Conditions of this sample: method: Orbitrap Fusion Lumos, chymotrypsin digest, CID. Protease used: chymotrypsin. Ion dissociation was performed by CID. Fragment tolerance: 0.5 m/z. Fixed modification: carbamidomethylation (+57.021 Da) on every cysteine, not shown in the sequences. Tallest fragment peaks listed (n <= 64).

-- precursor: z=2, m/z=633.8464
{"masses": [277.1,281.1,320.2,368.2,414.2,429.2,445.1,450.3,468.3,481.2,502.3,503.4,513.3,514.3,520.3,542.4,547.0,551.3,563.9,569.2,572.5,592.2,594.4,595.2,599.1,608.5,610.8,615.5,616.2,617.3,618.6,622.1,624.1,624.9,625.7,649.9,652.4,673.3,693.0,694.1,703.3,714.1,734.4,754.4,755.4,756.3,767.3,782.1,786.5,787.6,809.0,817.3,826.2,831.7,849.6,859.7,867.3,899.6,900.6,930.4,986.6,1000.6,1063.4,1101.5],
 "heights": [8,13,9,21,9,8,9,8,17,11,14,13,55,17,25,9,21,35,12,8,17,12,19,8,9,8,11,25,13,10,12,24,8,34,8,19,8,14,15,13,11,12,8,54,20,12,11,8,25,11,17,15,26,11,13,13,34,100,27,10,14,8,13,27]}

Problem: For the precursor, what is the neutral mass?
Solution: 1265.678 Da. Working: subtract the proton mass 1.00728 from the m/z, then multiply by 2.

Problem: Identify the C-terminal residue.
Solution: That is phenylalanine (F).

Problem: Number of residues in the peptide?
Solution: Length: 11 residues.

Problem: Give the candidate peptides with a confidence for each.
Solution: KATLVCLISDF
Estimated confidence: fairly confident
Also possible: n/a

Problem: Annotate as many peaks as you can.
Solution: 281.1 y2+, 368.2 y3+, 414.2 b4+, 450.3 b8++, 481.2 y4+, 513.3 b5+, 514.3 b5+ M+1, 551.3 b10++, 594.4 y5+, 595.2 y5+ M+1, 624.9 parent-H2O++, 673.3 b6+, 754.4 y6+, 755.4 y6+ M+1, 786.5 b7+, 787.6 b7+ M+1, 899.6 b8+, 900.6 b8+ M+1, 986.6 b9+, 1101.5 b10+

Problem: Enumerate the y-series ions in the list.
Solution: y2, y3, y4, y5 and y6.